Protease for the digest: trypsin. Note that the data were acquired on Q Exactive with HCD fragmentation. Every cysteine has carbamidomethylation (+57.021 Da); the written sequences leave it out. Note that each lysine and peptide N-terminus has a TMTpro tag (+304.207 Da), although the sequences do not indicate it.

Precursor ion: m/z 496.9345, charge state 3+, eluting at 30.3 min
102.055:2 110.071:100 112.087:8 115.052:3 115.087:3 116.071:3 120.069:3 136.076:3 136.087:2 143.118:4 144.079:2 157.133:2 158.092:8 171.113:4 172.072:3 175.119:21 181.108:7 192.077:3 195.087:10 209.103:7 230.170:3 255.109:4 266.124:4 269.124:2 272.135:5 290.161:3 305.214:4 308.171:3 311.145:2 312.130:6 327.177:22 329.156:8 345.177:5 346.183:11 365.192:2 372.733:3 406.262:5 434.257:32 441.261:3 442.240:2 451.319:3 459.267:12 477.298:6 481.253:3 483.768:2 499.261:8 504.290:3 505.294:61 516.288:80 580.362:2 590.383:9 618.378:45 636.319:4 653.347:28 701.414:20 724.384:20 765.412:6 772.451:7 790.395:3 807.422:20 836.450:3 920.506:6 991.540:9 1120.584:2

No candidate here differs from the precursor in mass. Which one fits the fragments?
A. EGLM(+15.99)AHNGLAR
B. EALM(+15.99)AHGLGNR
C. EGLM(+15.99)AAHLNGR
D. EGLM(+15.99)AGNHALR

Select B (EALM(+15.99)AHGLGNR).

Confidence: very high, 99%
Peak annotations:
102.055: E immonium
110.071: H immonium
112.087: R-NH3 immonium
143.118: internal GL-CO
158.092: y1-NH3
171.113: internal GL
172.072: internal GN
175.119: y1
181.108: internal AH-CO
195.087: internal HG
209.103: internal AH
266.124: internal AHG
272.135: y2-NH3
305.214: cleaved tag
308.171: internal HGL
327.177: y6++
329.156: y3-NH3
346.183: y3
365.192: internal HGLG
406.262: a1
434.257: b1
442.240: y4-NH3
459.267: y4
477.298: a2
499.261: y5-NH3
505.294: b2
516.288: y5
590.383: a3
618.378: b3
636.319: y6-NH3
653.347: y6
701.414: b4-CH4SO
724.384: y7
765.412: b4
772.451: b5-CH4SO
807.422: y8-CH4SO
836.450: b5
920.506: y9-CH4SO
991.540: y10-CH4SO